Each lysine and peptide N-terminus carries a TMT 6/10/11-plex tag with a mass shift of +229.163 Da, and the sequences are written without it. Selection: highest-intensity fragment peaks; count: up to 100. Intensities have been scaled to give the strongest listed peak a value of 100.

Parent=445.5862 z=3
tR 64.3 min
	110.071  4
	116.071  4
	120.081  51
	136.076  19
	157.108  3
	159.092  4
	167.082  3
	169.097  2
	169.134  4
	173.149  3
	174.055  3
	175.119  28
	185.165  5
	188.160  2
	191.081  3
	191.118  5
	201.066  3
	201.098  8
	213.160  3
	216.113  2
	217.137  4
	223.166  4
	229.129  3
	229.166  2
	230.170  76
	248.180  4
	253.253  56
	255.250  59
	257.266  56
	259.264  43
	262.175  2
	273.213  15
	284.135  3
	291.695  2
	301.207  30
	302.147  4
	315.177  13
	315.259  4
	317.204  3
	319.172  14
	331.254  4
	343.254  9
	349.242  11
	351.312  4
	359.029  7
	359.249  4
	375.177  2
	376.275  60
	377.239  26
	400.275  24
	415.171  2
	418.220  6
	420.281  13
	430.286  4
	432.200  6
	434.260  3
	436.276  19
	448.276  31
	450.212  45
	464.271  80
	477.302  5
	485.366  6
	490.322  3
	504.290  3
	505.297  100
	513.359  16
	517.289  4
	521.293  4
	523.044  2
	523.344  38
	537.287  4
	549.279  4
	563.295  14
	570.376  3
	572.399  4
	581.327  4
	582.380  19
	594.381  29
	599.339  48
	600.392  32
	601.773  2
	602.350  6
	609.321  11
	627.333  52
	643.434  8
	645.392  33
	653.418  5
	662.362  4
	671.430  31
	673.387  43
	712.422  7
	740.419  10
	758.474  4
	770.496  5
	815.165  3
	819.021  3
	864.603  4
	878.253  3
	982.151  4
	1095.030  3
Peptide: AFGPALVGW(diox)R (0.90)
Mods: dioxidation on W9 | Calculated mass: 1333.7346 Da | Precursor mass error: +1.7 ppm | Intensity explained: 33% | Bonds covered: 8 of 9 | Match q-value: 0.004 | Stretches of unproven order: G8-W9
Assignments: 505.297 (b3); 230.170 (cleaved tag); 120.081 (imm. F); 450.212 (y3); 673.387 (b5); 645.392 (a5); 448.276 (b2); 301.207 (b1); 175.119 (y1); 273.213 (a1); 420.281 (a2); 432.200 (y3-H2O); 602.350 (b4); 477.302 (a3); 159.092 (imm. W); 662.362 (y5); 549.279 (y4); 157.108 (y1-H2O); 375.177 (y2-H2O)

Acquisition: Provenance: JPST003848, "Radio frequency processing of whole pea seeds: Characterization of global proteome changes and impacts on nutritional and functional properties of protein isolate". The specimen is from Lathyrus oleraceus subsp. oleraceus. The sample: material: seed protein isolate. The peptides come from proteins digested with trypsin. Instrument of acquisition: Q Exactive.